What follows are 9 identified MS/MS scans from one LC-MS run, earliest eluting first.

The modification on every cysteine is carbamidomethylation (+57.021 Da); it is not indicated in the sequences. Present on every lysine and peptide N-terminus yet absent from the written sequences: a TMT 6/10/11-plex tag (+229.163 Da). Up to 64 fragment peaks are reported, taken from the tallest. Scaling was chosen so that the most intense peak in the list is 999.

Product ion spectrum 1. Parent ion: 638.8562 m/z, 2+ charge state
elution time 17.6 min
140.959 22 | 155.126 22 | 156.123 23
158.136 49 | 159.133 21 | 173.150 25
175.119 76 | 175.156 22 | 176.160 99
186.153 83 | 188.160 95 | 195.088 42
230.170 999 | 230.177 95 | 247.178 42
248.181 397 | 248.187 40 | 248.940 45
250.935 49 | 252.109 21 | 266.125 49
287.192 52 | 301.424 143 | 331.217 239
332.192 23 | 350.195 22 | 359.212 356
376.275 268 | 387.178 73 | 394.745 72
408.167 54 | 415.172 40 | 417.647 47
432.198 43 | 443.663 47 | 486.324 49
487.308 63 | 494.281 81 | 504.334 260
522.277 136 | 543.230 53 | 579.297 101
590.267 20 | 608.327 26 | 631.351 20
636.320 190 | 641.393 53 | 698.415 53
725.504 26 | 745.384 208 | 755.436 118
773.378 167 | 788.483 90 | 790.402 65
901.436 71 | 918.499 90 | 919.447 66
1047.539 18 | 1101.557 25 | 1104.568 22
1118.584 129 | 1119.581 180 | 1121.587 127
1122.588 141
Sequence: EYGGHQK (confidence 99%)
Modified residues: only the fixed ones | Matched intensity: 56% | Source protein: Target of rapamycin complex subunit LST8 (Mlst8, Q9DCJ1) | Taxon: Mus musculus | Precursor neutral mass: 1275.698 Da | Order not fixed by the main ion series: none
Explained peaks:
140.959 22 = ? | 155.126 22 = ? | 156.123 23 = ?
158.136 49 = ? | 159.133 21 = ? | 173.150 25 = ?
175.119 76 = ? | 175.156 22 = ? | 176.160 99 = ?
186.153 83 = ? | 188.160 95 = ? | 195.088 42 = ?
230.170 999 = cleaved tag | 230.177 95 = ? | 247.178 42 = ?
248.181 397 = ? | 248.187 40 = ? | 248.940 45 = ?
250.935 49 = ? | 252.109 21 = internal GGH | 266.125 49 = ?
287.192 52 = ? | 301.424 143 = ? | 331.217 239 = a1
332.192 23 = ? | 350.195 22 = ? | 359.212 356 = b1
376.275 268 = y1 | 387.178 73 = ? | 394.745 72 = ?
408.167 54 = ? | 415.172 40 = internal YGGH | 417.647 47 = ?
432.198 43 = ? | 443.663 47 = ? | 486.324 49 = y2-H2O
487.308 63 = y2-NH3 | 494.281 81 = a2 | 504.334 260 = y2
522.277 136 = b2 | 543.230 53 = ? | 579.297 101 = b3
590.267 20 = ? | 608.327 26 = a4 | 631.351 20 = ?
636.320 190 = b4 | 641.393 53 = y3 | 698.415 53 = y4
725.504 26 = ? | 745.384 208 = a5 | 755.436 118 = y5
773.378 167 = b5 | 788.483 90 = ? | 790.402 65 = ?
901.436 71 = b6 | 918.499 90 = y6 | 919.447 66 = ?
1047.539 18 = ? | 1101.557 25 = ? | 1104.568 22 = ?
1118.584 129 = ? | 1119.581 180 = ? | 1121.587 127 = ?
1122.588 141 = ?

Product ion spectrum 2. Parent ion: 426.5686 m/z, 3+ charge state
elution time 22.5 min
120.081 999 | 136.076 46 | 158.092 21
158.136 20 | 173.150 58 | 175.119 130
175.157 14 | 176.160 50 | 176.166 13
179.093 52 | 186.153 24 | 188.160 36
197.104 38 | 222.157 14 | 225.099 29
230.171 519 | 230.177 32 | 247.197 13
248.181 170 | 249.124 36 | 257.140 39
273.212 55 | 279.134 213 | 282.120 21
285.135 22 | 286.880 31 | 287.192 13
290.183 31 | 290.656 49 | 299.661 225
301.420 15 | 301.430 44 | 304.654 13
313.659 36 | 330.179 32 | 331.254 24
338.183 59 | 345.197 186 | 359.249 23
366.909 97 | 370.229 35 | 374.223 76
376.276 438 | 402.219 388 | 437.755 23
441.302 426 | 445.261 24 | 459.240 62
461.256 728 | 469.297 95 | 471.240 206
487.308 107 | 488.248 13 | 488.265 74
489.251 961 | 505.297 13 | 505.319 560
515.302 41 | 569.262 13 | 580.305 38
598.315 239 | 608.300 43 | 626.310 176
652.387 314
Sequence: DGSHFEK (confidence 99%)
Modified residues: only the fixed ones | Matched intensity: 71% | Source protein: Contactin-3 (Cntn3, Q07409) | Taxon: Mus musculus | Precursor neutral mass: 1276.684 Da | Order not fixed by the main ion series: none
Explained peaks:
120.081 999 = imm F | 136.076 46 = ? | 158.092 21 = ?
158.136 20 = ? | 173.150 58 = ? | 175.119 130 = ?
175.157 14 = ? | 176.160 50 = ? | 176.166 13 = ?
179.093 52 = ? | 186.153 24 = ? | 188.160 36 = ?
197.104 38 = internal SH-CO | 222.157 14 = ? | 225.099 29 = internal SH
230.171 519 = cleaved tag | 230.177 32 = ? | 247.197 13 = ?
248.181 170 = ? | 249.124 36 = ? | 257.140 39 = internal HF-CO
273.212 55 = ? | 279.134 213 = ? | 282.120 21 = internal GSH
285.135 22 = internal HF | 286.880 31 = ? | 287.192 13 = ?
290.183 31 = ? | 290.656 49 = ? | 299.661 225 = ?
301.420 15 = ? | 301.430 44 = ? | 304.654 13 = b4-H2O^2+
313.659 36 = b4^2+ | 330.179 32 = ? | 331.254 24 = ?
338.183 59 = ? | 345.197 186 = b1 | 359.249 23 = y1-NH3
366.909 97 = ? | 370.229 35 = ? | 374.223 76 = a2
376.276 438 = y1 | 402.219 388 = b2 | 437.755 23 = ?
441.302 426 = ? | 445.261 24 = ? | 459.240 62 = ?
461.256 728 = a3 | 469.297 95 = ? | 471.240 206 = b3-H2O
487.308 107 = y2-H2O | 488.248 13 = ? | 488.265 74 = ?
489.251 961 = b3 | 505.297 13 = ? | 505.319 560 = y2
515.302 41 = ? | 569.262 13 = ? | 580.305 38 = ?
598.315 239 = a4 | 608.300 43 = b4-H2O | 626.310 176 = b4
652.387 314 = y3

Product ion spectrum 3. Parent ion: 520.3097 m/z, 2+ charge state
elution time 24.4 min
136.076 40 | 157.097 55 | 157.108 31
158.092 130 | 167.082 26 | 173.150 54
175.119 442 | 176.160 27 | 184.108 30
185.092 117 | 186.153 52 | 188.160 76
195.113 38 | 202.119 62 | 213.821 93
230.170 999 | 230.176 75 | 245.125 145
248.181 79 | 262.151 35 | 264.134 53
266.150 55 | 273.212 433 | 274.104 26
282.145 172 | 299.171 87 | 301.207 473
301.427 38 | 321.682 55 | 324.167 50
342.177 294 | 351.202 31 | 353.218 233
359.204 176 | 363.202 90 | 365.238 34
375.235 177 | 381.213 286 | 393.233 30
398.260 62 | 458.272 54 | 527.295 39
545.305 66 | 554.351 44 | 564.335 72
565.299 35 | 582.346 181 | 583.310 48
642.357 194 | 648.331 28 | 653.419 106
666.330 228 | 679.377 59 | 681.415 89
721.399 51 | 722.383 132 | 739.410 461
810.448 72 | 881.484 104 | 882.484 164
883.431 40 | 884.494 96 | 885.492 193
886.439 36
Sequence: APPSVPSR (confidence 99%)
Modified residues: only the fixed ones | Matched intensity: 69% | Source protein: Dynamin-3 (Dnm3, Q8BZ98) | Taxon: Mus musculus | Precursor neutral mass: 1038.605 Da | Order not fixed by the main ion series: none
Explained peaks:
136.076 40 = ? | 157.097 55 = internal PS-CO | 157.108 31 = y1-H2O
158.092 130 = y1-NH3 | 167.082 26 = internal PS-H2O | 173.150 54 = ?
175.119 442 = y1 | 176.160 27 = ? | 184.108 30 = ?
185.092 117 = internal PS | 186.153 52 = ? | 188.160 76 = ?
195.113 38 = internal PP | 202.119 62 = ? | 213.821 93 = ?
230.170 999 = cleaved tag | 230.176 75 = ? | 245.125 145 = y2-NH3
248.181 79 = ? | 262.151 35 = y2 | 264.134 53 = internal PPS-H2O
266.150 55 = ? | 273.212 433 = a1 | 274.104 26 = ?
282.145 172 = internal PPS | 299.171 87 = ? | 301.207 473 = b1
301.427 38 = ? | 321.682 55 = y6^2+ | 324.167 50 = ?
342.177 294 = y3-NH3 | 351.202 31 = ? | 353.218 233 = ?
359.204 176 = y3 | 363.202 90 = ? | 365.238 34 = ?
375.235 177 = ? | 381.213 286 = internal PPSV | 393.233 30 = ?
398.260 62 = b2 | 458.272 54 = y4 | 527.295 39 = y5-H2O
545.305 66 = y5 | 554.351 44 = a4 | 564.335 72 = b4-H2O
565.299 35 = internal PPSVPS | 582.346 181 = b4 | 583.310 48 = ?
642.357 194 = y6 | 648.331 28 = ? | 653.419 106 = a5
666.330 228 = ? | 679.377 59 = ? | 681.415 89 = b5
721.399 51 = y7-H2O | 722.383 132 = y7-NH3 | 739.410 461 = y7
810.448 72 = ? | 881.484 104 = ? | 882.484 164 = ?
883.431 40 = ? | 884.494 96 = ? | 885.492 193 = ?
886.439 36 = ?

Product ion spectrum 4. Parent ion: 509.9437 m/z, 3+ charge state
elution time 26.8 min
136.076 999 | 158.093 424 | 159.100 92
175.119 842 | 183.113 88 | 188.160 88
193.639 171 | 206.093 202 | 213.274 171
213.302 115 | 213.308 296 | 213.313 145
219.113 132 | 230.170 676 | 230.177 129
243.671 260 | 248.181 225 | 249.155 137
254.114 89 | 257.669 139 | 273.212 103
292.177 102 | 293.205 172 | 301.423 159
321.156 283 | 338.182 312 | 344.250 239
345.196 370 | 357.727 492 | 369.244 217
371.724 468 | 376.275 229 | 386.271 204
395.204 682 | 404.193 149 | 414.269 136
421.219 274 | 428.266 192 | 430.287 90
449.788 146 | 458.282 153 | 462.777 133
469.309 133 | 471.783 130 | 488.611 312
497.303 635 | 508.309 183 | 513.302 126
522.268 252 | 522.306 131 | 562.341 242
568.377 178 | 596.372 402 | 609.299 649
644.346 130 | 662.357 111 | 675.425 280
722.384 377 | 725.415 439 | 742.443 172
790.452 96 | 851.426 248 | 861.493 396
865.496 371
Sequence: RQVELSTM[Oxidation]YR (confidence 99%)
Modified residues: oxidation on M8 | Matched intensity: 55% | Source protein: Glutamate receptor ionotropic, NMDA 1 (Grin1, P35438) | Taxon: Mus musculus | Precursor neutral mass: 1526.809 Da | Order not fixed by the main ion series: V3-E4
Explained peaks:
136.076 999 = imm Y | 158.093 424 = y1-NH3 | 159.100 92 = ?
175.119 842 = y1 | 183.113 88 = ? | 188.160 88 = ?
193.639 171 = b1^2+ | 206.093 202 = ? | 213.274 171 = ?
213.302 115 = ? | 213.308 296 = ? | 213.313 145 = ?
219.113 132 = ? | 230.170 676 = cleaved tag | 230.177 129 = ?
243.671 260 = ? | 248.181 225 = ? | 249.155 137 = b2-NH3^2+
254.114 89 = ? | 257.669 139 = b2^2+ | 273.212 103 = ?
292.177 102 = ? | 293.205 172 = ? | 301.423 159 = ?
321.156 283 = y2-NH3 | 338.182 312 = y2 | 344.250 239 = ?
345.196 370 = ? | 357.727 492 = ? | 369.244 217 = ?
371.724 468 = b4^2+ | 376.275 229 = ? | 386.271 204 = b1
395.204 682 = ? | 404.193 149 = ? | 414.269 136 = ?
421.219 274 = y3-CH4SO | 428.266 192 = b5^2+ | 430.287 90 = ?
449.788 146 = ? | 458.282 153 = ? | 462.777 133 = b6-H2O^2+
469.309 133 = ? | 471.783 130 = b6^2+ | 488.611 312 = parent-CH4SO^3+
497.303 635 = b2-NH3 | 508.309 183 = ? | 513.302 126 = b7-H2O^2+
522.268 252 = y4-CH4SO | 522.306 131 = b7^2+ | 562.341 242 = ?
568.377 178 = ? | 596.372 402 = b3-NH3 | 609.299 649 = y5-CH4SO
644.346 130 = ? | 662.357 111 = ? | 675.425 280 = ?
722.384 377 = y6-CH4SO | 725.415 439 = b4-NH3 | 742.443 172 = b4
790.452 96 = ? | 851.426 248 = y7-CH4SO | 861.493 396 = ?
865.496 371 = ?

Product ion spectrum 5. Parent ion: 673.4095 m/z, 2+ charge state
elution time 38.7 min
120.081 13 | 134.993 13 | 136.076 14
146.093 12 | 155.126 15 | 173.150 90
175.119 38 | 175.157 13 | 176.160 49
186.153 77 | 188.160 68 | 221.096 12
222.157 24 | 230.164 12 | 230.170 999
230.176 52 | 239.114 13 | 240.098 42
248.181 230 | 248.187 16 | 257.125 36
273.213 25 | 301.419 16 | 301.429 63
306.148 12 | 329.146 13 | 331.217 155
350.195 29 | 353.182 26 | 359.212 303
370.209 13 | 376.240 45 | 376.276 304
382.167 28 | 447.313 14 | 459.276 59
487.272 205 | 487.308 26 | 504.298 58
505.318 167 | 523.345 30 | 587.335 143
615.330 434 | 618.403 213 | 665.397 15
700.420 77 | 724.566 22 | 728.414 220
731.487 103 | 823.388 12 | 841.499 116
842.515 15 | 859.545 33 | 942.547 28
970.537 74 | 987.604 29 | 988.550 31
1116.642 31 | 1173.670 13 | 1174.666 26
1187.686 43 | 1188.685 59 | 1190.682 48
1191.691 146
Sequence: EQQILEK (confidence 85%); or EQQLIEK (confidence 10%)
I/L variants: identical fragment masses.
Modified residues: only the fixed ones | Matched intensity: 70% | Precursor neutral mass: 1344.804 Da | Order not fixed by the main ion series: none
Explained peaks for the leading candidate:
120.081 13 = ? | 134.993 13 = ? | 136.076 14 = ?
146.093 12 = ? | 155.126 15 = ? | 173.150 90 = ?
175.119 38 = ? | 175.157 13 = ? | 176.160 49 = ?
186.153 77 = ? | 188.160 68 = ? | 221.096 12 = ?
222.157 24 = ? | 230.164 12 = ? | 230.170 999 = cleaved tag
230.176 52 = ? | 239.114 13 = ? | 240.098 42 = ?
248.181 230 = ? | 248.187 16 = ? | 257.125 36 = internal QQ
273.213 25 = ? | 301.419 16 = ? | 301.429 63 = ?
306.148 12 = ? | 329.146 13 = ? | 331.217 155 = a1
350.195 29 = ? | 353.182 26 = ? | 359.212 303 = b1
370.209 13 = internal QQI | 376.240 45 = ? | 376.276 304 = y1
382.167 28 = ? | 447.313 14 = ? | 459.276 59 = a2
487.272 205 = b2 | 487.308 26 = y2-H2O | 504.298 58 = ?
505.318 167 = y2 | 523.345 30 = ? | 587.335 143 = a3
615.330 434 = b3 | 618.403 213 = y3 | 665.397 15 = ?
700.420 77 = a4 | 724.566 22 = ? | 728.414 220 = b4
731.487 103 = y4 | 823.388 12 = ? | 841.499 116 = b5
842.515 15 = y5-NH3 | 859.545 33 = y5 | 942.547 28 = a6
970.537 74 = b6 | 987.604 29 = y6 | 988.550 31 = ?
1116.642 31 = ? | 1173.670 13 = ? | 1174.666 26 = ?
1187.686 43 = ? | 1188.685 59 = ? | 1190.682 48 = ?
1191.691 146 = ?

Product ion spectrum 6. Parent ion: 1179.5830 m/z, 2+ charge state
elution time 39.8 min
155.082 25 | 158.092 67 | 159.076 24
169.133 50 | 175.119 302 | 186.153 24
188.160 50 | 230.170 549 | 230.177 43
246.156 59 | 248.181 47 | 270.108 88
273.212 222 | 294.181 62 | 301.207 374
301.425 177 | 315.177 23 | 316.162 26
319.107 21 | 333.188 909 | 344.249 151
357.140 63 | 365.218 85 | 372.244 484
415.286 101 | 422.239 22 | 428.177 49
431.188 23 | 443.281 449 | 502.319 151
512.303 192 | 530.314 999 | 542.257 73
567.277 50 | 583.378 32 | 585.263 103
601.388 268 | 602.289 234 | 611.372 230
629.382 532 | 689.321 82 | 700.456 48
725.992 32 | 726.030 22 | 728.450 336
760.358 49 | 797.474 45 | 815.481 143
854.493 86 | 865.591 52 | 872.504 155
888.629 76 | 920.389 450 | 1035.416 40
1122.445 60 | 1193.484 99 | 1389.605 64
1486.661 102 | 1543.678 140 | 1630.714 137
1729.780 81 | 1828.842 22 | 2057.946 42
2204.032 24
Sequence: AAASVVSGPPVASDCASPGDSAR (confidence 99%)
Modified residues: only the fixed ones | Matched intensity: 93% | Source protein: Caskin-1 (Caskin1, Q6P9K8) | Taxon: Mus musculus | Precursor neutral mass: 2357.151 Da | Order not fixed by the main ion series: P10-V11, P18-D20
Explained peaks:
155.082 25 = internal GP | 158.092 67 = y1-NH3 | 159.076 24 = internal AS
169.133 50 = ? | 175.119 302 = y1 | 186.153 24 = ?
188.160 50 = ? | 230.170 549 = cleaved tag | 230.177 43 = ?
246.156 59 = y2 | 248.181 47 = ? | 270.108 88 = internal PGD
273.212 222 = a1 | 294.181 62 = internal PPV | 301.207 374 = b1
301.425 177 = ? | 315.177 23 = y3-H2O | 316.162 26 = y3-NH3
319.107 21 = internal CAS | 333.188 909 = y3 | 344.249 151 = a2
357.140 63 = internal SPGD | 365.218 85 = internal PPVA | 372.244 484 = b2
415.286 101 = a3 | 422.239 22 = ? | 428.177 49 = internal PGDSA
431.188 23 = y4-NH3 | 443.281 449 = b3 | 502.319 151 = a4
512.303 192 = b4-H2O | 530.314 999 = b4 | 542.257 73 = ?
567.277 50 = internal PPVASD | 583.378 32 = ? | 585.263 103 = y6-NH3
601.388 268 = a5 | 602.289 234 = y6 | 611.372 230 = b5-H2O
629.382 532 = b5 | 689.321 82 = y7 | 700.456 48 = a6
725.992 32 = ? | 726.030 22 = ? | 728.450 336 = b6
760.358 49 = y8 | 797.474 45 = b7-H2O | 815.481 143 = b7
854.493 86 = b8-H2O | 865.591 52 = ? | 872.504 155 = b8
888.629 76 = ? | 920.389 450 = y9 | 1035.416 40 = y10
1122.445 60 = y11 | 1193.484 99 = y12 | 1389.605 64 = y14
1486.661 102 = y15 | 1543.678 140 = y16 | 1630.714 137 = y17
1729.780 81 = y18 | 1828.842 22 = y19 | 2057.946 42 = y22
2204.032 24 = ?

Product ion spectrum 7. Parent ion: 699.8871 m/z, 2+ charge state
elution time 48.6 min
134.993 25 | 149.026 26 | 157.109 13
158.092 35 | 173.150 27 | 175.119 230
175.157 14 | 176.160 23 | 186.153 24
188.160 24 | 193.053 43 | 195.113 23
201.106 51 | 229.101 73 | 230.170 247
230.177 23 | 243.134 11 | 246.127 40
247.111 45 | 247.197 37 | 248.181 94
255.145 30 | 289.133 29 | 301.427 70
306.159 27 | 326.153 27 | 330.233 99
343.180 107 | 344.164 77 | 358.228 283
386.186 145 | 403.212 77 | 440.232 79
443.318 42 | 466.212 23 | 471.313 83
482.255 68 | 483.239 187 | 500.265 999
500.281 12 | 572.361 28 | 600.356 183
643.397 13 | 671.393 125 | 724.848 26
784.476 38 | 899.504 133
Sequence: QIEALDPPMR (confidence 99%)
Modified residues: only the fixed ones | Matched intensity: 79% | Source protein: TRAF-type zinc finger domain-containing protein 1 (Trafd1, Q3UDK1) | Taxon: Mus musculus | Precursor neutral mass: 1397.760 Da | Order not fixed by the main ion series: none
Explained peaks:
134.993 25 = ? | 149.026 26 = ? | 157.109 13 = y1-H2O
158.092 35 = y1-NH3 | 173.150 27 = ? | 175.119 230 = y1
175.157 14 = ? | 176.160 23 = ? | 186.153 24 = ?
188.160 24 = ? | 193.053 43 = ? | 195.113 23 = internal PP
201.106 51 = internal PM-CO | 229.101 73 = internal PM | 230.170 247 = cleaved tag
230.177 23 = ? | 243.134 11 = internal IE | 246.127 40 = ?
247.111 45 = ? | 247.197 37 = ? | 248.181 94 = ?
255.145 30 = ? | 289.133 29 = y2-NH3 | 301.427 70 = ?
306.159 27 = y2 | 326.153 27 = internal PPM | 330.233 99 = a1
343.180 107 = ? | 344.164 77 = ? | 358.228 283 = b1
386.186 145 = y3-NH3 | 403.212 77 = y3 | 440.232 79 = ?
443.318 42 = a2 | 466.212 23 = ? | 471.313 83 = b2
482.255 68 = y4-H2O | 483.239 187 = y4-NH3 | 500.265 999 = y4
500.281 12 = ? | 572.361 28 = a3 | 600.356 183 = b3
643.397 13 = a4 | 671.393 125 = b4 | 724.848 26 = ?
784.476 38 = b5 | 899.504 133 = b6

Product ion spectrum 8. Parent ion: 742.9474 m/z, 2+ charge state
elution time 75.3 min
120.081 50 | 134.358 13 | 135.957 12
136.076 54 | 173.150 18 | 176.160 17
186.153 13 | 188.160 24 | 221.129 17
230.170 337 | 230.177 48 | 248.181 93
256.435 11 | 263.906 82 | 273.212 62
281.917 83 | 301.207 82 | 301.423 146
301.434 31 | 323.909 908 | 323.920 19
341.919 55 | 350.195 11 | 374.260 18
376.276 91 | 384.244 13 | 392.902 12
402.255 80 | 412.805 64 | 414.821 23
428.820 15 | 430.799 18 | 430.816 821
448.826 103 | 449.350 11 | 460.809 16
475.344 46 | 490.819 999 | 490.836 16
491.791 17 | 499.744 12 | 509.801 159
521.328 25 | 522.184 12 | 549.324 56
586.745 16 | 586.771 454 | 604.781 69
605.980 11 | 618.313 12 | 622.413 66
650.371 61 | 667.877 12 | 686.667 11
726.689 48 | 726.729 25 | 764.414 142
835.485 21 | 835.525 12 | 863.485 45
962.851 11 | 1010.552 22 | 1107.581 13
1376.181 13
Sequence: ATFTNVFVK (confidence 90%)
Modified residues: only the fixed ones | Matched intensity: 21% | Source protein: Polyadenylate-binding protein 5 (Pabpc5, Q8C7D3) | Taxon: Mus musculus | Precursor neutral mass: 1483.880 Da | Order not fixed by the main ion series: none
Explained peaks:
120.081 50 = imm F | 134.358 13 = ? | 135.957 12 = ?
136.076 54 = ? | 173.150 18 = ? | 176.160 17 = ?
186.153 13 = ? | 188.160 24 = ? | 221.129 17 = ?
230.170 337 = cleaved tag | 230.177 48 = ? | 248.181 93 = ?
256.435 11 = ? | 263.906 82 = ? | 273.212 62 = a1
281.917 83 = ? | 301.207 82 = b1 | 301.423 146 = ?
301.434 31 = ? | 323.909 908 = ? | 323.920 19 = ?
341.919 55 = ? | 350.195 11 = ? | 374.260 18 = a2
376.276 91 = y1 | 384.244 13 = b2-H2O | 392.902 12 = ?
402.255 80 = b2 | 412.805 64 = ? | 414.821 23 = ?
428.820 15 = ? | 430.799 18 = ? | 430.816 821 = ?
448.826 103 = ? | 449.350 11 = ? | 460.809 16 = ?
475.344 46 = y2 | 490.819 999 = ? | 490.836 16 = ?
491.791 17 = ? | 499.744 12 = ? | 509.801 159 = ?
521.328 25 = a3 | 522.184 12 = ? | 549.324 56 = b3
586.745 16 = ? | 586.771 454 = ? | 604.781 69 = ?
605.980 11 = ? | 618.313 12 = ? | 622.413 66 = y3
650.371 61 = b4 | 667.877 12 = ? | 686.667 11 = ?
726.689 48 = ? | 726.729 25 = ? | 764.414 142 = b5
835.485 21 = a6 | 835.525 12 = y5 | 863.485 45 = b6
962.851 11 = ? | 1010.552 22 = b7 | 1107.581 13 = ?
1376.181 13 = ?

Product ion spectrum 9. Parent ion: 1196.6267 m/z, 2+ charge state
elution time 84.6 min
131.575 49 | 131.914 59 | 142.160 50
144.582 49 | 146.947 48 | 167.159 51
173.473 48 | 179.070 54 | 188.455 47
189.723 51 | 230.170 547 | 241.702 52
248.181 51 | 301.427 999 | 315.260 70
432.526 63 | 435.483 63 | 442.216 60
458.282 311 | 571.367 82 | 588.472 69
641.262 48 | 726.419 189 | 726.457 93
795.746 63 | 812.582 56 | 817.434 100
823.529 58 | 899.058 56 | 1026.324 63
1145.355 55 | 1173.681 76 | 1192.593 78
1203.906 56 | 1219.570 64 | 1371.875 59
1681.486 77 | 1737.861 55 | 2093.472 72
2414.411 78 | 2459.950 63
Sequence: LDLMDEGTDARDVLENK (confidence 90%)
Modified residues: only the fixed ones | Matched intensity: 29% | Precursor neutral mass: 2391.239 Da | Order not fixed by the main ion series: L1-D2, M4-D5, E6-D9, A10-K17
Explained peaks:
131.575 49 = ? | 131.914 59 = ? | 142.160 50 = ?
144.582 49 = ? | 146.947 48 = ? | 167.159 51 = ?
173.473 48 = ? | 179.070 54 = ? | 188.455 47 = ?
189.723 51 = ? | 230.170 547 = cleaved tag | 241.702 52 = ?
248.181 51 = ? | 301.427 999 = ? | 315.260 70 = a1
432.526 63 = ? | 435.483 63 = ? | 442.216 60 = ?
458.282 311 = b2 | 571.367 82 = b3 | 588.472 69 = ?
641.262 48 = ? | 726.419 189 = ? | 726.457 93 = ?
795.746 63 = ? | 812.582 56 = ? | 817.434 100 = b5
823.529 58 = ? | 899.058 56 = ? | 1026.324 63 = ?
1145.355 55 = ? | 1173.681 76 = y8 | 1192.593 78 = ?
1203.906 56 = ? | 1219.570 64 = b9 | 1371.875 59 = ?
1681.486 77 = ? | 1737.861 55 = ? | 2093.472 72 = ?
2414.411 78 = ? | 2459.950 63 = ?

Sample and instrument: The sample originates from Mus musculus. Insoluble proteome of hippocampus from 12-month-old wild-type and N40K transgenic mice (splicing-related Alzheimer's disease model) was profiled to find protein changes in insoluble fractions. Samples were TMT-multiplexed and fractionated by basic pH reverse-phase chromatography before LC-MS/MS. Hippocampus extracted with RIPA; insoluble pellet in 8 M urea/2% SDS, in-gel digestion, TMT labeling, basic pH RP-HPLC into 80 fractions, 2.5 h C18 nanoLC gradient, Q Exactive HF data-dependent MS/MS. Conditions of this sample: run type: fraction series; material: hippocampus; time: 12 months of age; extract: RIPA-insoluble fraction (8 M urea, 2% SDS); tmt mix: wild type and N40K transgenic; fraction: 35. The digest was prepared with trypsin. Instrument: Q Exactive HF; fragmentation: HCD.